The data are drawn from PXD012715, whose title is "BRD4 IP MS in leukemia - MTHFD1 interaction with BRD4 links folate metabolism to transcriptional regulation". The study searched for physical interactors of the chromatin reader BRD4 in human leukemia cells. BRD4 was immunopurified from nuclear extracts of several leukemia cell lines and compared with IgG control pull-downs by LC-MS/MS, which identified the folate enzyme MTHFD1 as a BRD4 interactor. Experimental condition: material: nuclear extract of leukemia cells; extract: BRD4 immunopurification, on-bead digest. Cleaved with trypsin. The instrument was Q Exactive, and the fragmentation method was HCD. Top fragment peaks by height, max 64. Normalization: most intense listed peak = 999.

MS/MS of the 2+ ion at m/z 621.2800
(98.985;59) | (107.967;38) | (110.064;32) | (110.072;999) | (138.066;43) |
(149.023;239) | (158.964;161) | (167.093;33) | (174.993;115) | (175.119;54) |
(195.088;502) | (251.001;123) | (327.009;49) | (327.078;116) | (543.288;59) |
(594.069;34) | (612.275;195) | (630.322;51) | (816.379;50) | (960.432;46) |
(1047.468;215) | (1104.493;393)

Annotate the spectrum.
[(175.119, "y1+"), (543.288, "y5+"), (630.322, "y6+"), (816.379, "y8+"), (960.432, "y10+"), (1047.468, "y11+"), (1104.493, "y12+"), (195.088, "b2+"), (167.093, "a2+"), (612.275, "parent-H2O++"), (110.072, "immonium H")]

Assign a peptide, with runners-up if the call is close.
HGSGSGQ(deam)SPSPSR
Match probability: 0.95
Also possible: none in contention

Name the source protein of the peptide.
Hornerin (HRNR, Q86YZ3), residues 533 to 545.

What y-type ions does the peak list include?
y1, y5, y6, y8, y10, y11 and y12.

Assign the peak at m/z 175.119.
The peak at m/z 175.119 is assigned to y1+, which represents the last residue (R), charge 1+.

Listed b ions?
b2.